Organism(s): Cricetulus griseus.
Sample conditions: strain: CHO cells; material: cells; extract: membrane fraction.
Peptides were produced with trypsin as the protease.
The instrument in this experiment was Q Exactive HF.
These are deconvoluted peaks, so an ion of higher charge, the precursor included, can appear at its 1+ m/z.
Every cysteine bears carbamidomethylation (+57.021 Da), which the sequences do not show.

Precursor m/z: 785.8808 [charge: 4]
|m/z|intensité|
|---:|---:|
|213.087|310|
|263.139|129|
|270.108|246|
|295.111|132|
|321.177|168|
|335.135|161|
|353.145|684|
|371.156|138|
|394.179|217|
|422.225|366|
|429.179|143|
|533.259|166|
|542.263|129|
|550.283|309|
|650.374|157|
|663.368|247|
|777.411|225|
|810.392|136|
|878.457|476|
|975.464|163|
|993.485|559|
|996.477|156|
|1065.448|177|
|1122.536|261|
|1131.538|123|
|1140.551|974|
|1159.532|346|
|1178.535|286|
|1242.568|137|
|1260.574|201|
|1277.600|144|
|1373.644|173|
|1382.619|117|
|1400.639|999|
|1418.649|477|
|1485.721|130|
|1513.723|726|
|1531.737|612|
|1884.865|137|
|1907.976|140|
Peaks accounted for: y3 +SSK (321.18) | y4 +T (422.23) | y5 +Q (550.28) | y6 +I (663.37) | y7 +N (777.41) | y8 +T (878.46) | y9 +D (993.49) | y10 +F (1140.55) | b7 (810.39) | b8 +W (996.48) | b9 +Y (1159.53) | b10 +T (1260.57) | b12 +GT (1418.65) | b13 +L (1531.74) | y5-NH3 (533.26) | y10-H2O (1122.54) | b10-H2O (1242.57) | b12-H2O (1400.64) | b13-H2O (1513.72) | b17-NH3 (1884.87) | a9 (1131.54) | int. PD (213.09) | int. PDG (270.11) | int. PDGT (371.16)
Peptide matches: {"KGDIVHCWYTGTLPDGTVFDTNIQTSSK": "99%"}
Mods: only the fixed ones; Error: +0.6 ppm; Share of listed intensity explained: 73%; Cleavages seen: 14 of 27; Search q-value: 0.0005; Taxon: Cricetulus griseus; Neutral mass: 3139.494 Da